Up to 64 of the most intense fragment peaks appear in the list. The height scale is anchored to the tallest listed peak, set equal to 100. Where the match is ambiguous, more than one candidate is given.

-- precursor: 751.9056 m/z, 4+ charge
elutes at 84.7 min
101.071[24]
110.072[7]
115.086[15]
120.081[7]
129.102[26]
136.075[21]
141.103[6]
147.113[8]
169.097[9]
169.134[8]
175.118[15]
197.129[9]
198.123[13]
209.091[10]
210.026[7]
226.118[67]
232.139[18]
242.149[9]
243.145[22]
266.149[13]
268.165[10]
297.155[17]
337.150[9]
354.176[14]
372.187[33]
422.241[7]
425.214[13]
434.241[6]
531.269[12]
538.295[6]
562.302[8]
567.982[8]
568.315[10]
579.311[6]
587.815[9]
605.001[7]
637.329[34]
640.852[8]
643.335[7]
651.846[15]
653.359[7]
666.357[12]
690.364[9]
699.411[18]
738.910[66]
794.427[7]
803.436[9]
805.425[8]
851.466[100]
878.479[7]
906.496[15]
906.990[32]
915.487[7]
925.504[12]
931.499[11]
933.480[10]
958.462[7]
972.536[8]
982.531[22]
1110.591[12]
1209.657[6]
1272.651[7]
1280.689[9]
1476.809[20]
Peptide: NKEPPAPAQQLQPQPVAVQGPEPARVEK with an M+1 precursor (confidence 90%)
Modifications: none | Elemental formula: C132H215N39O41 | Theoretical neutral mass: 3002.5938 Da | Intensity explained: 80% | Cleavages seen: 16 of 27 | Protein match: Putative divalent cation/proton antiporter TMEM165 (TMEM165, Q9HC07) | Residues: 43-70 | Species: Homo sapiens | Precursor neutral mass: 3003.593 Da (M+1 peak) | Order taken from the database: N1-K2, P4-A6, P7-A8, P13-Q14, P15-V16, P21-E22, P23-E27
Interpreted peaks: immonium Q 101.07 | y_1-H2O 129.10 | internal PA-CO 141.10 | y_1 147.11 | internal PA 169.10 | internal PV-CO 169.13 | internal PV 197.13 | b_2-NH3 226.12 | internal QL 242.15 | b_2 243.15 | internal PPA 266.15 | internal PVA 268.17 | internal PAQ 297.16 | b_3-H2O 354.18 | b_3 372.19 | internal PQPV 422.24 | internal PAQQ 425.21 | internal PPAPA 434.24 | b_10²⁺ 531.27 | internal PAQQL 538.30 | internal PPAPAQ 562.30 | y_16³⁺ 567.98 | y_16³⁺ iso1 568.32 | b_11-NH3²⁺ 579.31 | b_11²⁺ 587.82 | b_6 637.33 | y_12²⁺ 640.85 | b_12-NH3²⁺ 643.34 | b_12²⁺ 651.85 | internal PAQQLQ 666.36 | y_6 699.41 | y_14²⁺ 738.91 | y_15-NH3²⁺ 794.43 | b_8 805.43 | y_16²⁺ 851.47 | y_17-H2O²⁺ 906.50 | y_17-NH3²⁺ 906.99 | y_17²⁺ 915.49 | y_8 925.50 | b_9 933.48 | y_9 982.53 | y_10 1110.59 | y_11 1209.66 | y_12 1280.69 | y_14 1476.81

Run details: The sample material stems from Homo sapiens. Sample conditions: strain: primary erythroid progenitor (CFU-E) cells; material: whole cell lysate; clinical group: healthy donor; treatment: unstimulated, growth factor deprived; method: label-free LC-MS/MS, Q Exactive. The proteins underwent trypsin digestion. Ions fragmented via HCD.